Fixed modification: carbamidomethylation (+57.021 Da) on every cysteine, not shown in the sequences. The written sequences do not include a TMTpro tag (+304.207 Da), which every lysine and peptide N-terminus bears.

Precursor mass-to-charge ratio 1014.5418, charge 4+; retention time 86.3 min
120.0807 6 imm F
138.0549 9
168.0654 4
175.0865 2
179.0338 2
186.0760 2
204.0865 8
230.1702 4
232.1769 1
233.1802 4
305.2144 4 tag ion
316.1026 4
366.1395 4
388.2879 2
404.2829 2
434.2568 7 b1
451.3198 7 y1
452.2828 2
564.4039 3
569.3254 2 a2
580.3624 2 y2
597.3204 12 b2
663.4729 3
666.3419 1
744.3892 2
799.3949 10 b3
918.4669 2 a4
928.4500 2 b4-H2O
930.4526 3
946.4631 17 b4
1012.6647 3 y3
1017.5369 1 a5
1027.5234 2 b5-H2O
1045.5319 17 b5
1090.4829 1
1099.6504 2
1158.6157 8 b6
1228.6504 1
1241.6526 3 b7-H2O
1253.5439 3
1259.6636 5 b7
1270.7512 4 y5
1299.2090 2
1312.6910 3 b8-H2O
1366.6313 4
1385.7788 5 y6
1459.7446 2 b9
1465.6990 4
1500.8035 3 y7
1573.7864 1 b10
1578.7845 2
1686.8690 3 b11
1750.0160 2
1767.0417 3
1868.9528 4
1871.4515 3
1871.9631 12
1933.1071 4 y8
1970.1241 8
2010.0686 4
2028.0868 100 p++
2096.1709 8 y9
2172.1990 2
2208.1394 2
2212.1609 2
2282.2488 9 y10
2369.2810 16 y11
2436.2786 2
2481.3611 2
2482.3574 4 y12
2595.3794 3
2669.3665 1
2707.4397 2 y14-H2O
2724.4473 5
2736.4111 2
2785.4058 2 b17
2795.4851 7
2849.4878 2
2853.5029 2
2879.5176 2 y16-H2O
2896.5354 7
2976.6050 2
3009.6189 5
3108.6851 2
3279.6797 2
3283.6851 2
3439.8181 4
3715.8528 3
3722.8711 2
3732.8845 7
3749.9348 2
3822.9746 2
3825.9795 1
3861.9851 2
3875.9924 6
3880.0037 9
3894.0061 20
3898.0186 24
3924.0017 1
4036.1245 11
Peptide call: EYW[+15.9949]FVLTAENLSWYKDDEEKEK (prob. 90%)
Mods: oxidation on W3; Chemical formula: C163[13C]28H284N32[15N]8O55; Matched intensity: 51%; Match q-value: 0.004; Order not shown by the fragments: A8-E9

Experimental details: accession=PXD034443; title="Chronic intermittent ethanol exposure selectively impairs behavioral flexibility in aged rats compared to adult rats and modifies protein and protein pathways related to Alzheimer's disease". The sample originates from Rattus norvegicus. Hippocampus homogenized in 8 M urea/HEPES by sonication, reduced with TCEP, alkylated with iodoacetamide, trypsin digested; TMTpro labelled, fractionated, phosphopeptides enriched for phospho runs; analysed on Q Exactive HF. Sample details: material: hippocampus; time: aged (70 weeks old at start); tmt mix: ethanol gavage and water gavage rats; fraction: 7. The protease used was trypsin. Instrument used: Q Exactive HF.